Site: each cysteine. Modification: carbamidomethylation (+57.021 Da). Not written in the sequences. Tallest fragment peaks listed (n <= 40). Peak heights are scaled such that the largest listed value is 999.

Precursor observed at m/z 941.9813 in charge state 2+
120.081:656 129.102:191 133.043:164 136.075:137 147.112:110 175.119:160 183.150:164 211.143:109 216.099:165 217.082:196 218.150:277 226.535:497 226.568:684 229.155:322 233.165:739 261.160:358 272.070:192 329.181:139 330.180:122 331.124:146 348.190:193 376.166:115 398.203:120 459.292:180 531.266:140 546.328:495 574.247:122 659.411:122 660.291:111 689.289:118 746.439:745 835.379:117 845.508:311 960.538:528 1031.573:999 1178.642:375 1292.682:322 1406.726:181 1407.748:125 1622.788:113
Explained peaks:
- 147.112: y(1) +K
- 218.150: y(2) +A
- 459.292: y(4) +QI
- 546.328: y(5) +S
- 659.411: y(6) +I
- 746.439: y(7) +S
- 845.508: y(8) +V
- 960.538: y(9) +D
- 1031.573: y(10) +A
- 1178.642: y(11) +F
- 1292.682: y(12) +N
- 1406.726: y(13) +N
- 1622.788: y(15) +SE
- 261.160: b(2) +LF
- 348.190: b(3) +S
- 129.102: y(1)-H2O
- 330.180: b(3)-H2O
- 574.247: b(5)-NH3
- 233.165: a(2)
- 216.099: internal SQ
- 217.082: internal SE
- 329.181: internal ISQ
- 331.124: internal SEN
- 120.081: F immonium
Top candidate: LFSENNFADVSISQIAK (99%)
Theoretical neutral mass: 1881.9472 Da
Explained intensity: 70%
Bonds covered: 14 of 16
Protein: TetR/AcrR family transcriptional regulator (CBS1_09890, A0ABX5QUU1)
Position in protein: 55-71
Taxon: Fervidobacterium changbaicum
Precursor neutral mass: 1881.948 Da

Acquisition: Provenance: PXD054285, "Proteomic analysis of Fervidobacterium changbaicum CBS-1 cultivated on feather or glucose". Taxon: Fervidobacterium changbaicum. Conditions of this sample: strain: CBS-1; genome: CP026721. The digest was prepared with trypsin. Mass spectrometer: Orbitrap Exploris 480.